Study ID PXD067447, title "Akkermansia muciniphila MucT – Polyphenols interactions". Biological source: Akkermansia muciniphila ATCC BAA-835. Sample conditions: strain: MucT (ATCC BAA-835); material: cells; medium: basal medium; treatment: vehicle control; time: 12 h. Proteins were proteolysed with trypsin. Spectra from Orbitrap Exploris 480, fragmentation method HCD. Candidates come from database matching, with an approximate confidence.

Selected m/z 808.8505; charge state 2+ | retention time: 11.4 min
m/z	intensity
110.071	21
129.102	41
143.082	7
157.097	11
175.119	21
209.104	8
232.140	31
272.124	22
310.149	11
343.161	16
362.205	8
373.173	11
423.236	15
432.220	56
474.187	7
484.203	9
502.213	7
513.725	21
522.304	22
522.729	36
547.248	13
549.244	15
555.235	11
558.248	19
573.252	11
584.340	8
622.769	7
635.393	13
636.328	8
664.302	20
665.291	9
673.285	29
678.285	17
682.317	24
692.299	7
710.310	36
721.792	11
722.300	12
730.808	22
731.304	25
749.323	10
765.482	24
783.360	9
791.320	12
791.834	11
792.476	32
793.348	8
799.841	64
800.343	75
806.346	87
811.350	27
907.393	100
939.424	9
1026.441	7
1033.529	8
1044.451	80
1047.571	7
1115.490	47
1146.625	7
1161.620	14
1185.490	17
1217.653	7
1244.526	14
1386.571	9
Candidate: GVDTEAHTGAMDAEGR [confident, 99%]
PTMs: none; Monoisotopic mass: 1615.6896 Da; Explained intensity: 79%; Cleavages seen: 13 of 15; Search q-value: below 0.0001; Residues whose order the peaks leave open: G1-V2, A13-E14
Peak identities:
| m/z | ion |
|---|---|
| 110.07 | immonium H |
| 129.10 | a2 |
| 157.10 | b2 |
| 175.12 | y1 |
| 209.10 | internal AH |
| 232.14 | y2 |
| 272.12 | b3 |
| 310.15 | internal AHT |
| 373.17 | b4 |
| 432.22 | y4 |
| 484.20 | b5-H2O |
| 502.21 | b5 |
| 513.73 | y10-H2O++ |
| 522.73 | y10++ |
| 547.25 | y5 |
| 549.24 | y11-H2O++ |
| 555.24 | b6-H2O |
| 558.25 | y11++ |
| 573.25 | b6 |
| 622.77 | y12++ |
| 678.29 | y6 |
| 682.32 | a7 |
| 692.30 | b7-H2O |
| 710.31 | b7 |
| 721.79 | b15++ |
| 722.30 | y14-NH3++ |
| 730.81 | y14++ |
| 731.30 | y14++ M+1 |
| 749.32 | y7 |
| 783.36 | a8 |
| 793.35 | b8-H2O |
| 799.84 | p-H2O++ |
| 800.34 | p-NH3++ |
| 806.35 | y8 |
| 811.35 | b8 |
| 907.39 | y9 |
| 939.42 | b10 |
| 1026.44 | y10-H2O |
| 1044.45 | y10 |
| 1115.49 | y11 |
| 1185.49 | b12 |
| 1244.53 | y12 |
Likely interfering peptide: KAAEALNTQQSLTNK/2 at m/z 808.93, with y3 362.21, b6 584.34, y9 1033.53, y11 1217.65